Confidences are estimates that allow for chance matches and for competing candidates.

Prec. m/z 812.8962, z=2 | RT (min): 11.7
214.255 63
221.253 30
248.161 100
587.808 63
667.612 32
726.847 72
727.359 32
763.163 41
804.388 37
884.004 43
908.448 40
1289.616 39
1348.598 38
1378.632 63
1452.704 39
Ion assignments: 248.161 y2, 587.808 y9(2+), 726.847 y11(2+), 804.388 precursor-NH3(2+), 908.448 b7, 1289.616 y10, 1452.704 y11
Interpretation: ATYDTK[+72.0211]RPNEETK
Match confidence: 0.40
Close rivals: none found
Observed mass: 1623.778 Da

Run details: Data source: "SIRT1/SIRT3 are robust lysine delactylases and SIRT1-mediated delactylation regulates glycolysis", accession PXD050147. The biological material was derived from Homo sapiens. Sample details: strain: HepG2; material: cells; health: hepatoblastoma; genotype: SIRT1 knockout; extract: lysine lactylation peptide enrichment (pan anti-Kla). Proteolysis: trypsin. Precursors were fragmented using HCD; instrument: Q Exactive HF.